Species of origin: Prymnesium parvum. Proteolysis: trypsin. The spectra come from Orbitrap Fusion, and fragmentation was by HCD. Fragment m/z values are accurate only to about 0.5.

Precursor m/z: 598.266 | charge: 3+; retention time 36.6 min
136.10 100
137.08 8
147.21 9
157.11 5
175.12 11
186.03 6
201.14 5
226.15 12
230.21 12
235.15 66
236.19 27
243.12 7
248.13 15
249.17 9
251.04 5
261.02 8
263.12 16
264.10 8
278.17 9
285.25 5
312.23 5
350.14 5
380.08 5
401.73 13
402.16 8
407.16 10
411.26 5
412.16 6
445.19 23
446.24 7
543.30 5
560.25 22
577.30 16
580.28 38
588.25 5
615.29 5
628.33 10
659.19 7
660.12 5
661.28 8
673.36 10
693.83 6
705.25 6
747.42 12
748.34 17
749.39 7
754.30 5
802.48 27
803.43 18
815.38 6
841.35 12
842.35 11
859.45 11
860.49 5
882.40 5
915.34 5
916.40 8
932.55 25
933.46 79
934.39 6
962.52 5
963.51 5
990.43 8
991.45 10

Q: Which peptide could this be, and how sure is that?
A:
1) YNEMHDDSKLDVNGR (prob. 0.99)

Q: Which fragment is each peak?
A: 136.10: Imm-Y | 157.11: y1-H2O | 175.12: y1 | 261.02: b2-NH3 | 278.17: b2 | 401.73: y7++ | 407.16: b3 | 445.19: y4 | 446.24: y4 M+1 | 543.30: y5-NH3 | 560.25: y5 | 628.33: y11++ | 673.36: y6 | 693.83: y12++ | 815.38: y14++

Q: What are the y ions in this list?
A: y1, y4, y5, y6, y7, y11, y12 and y14.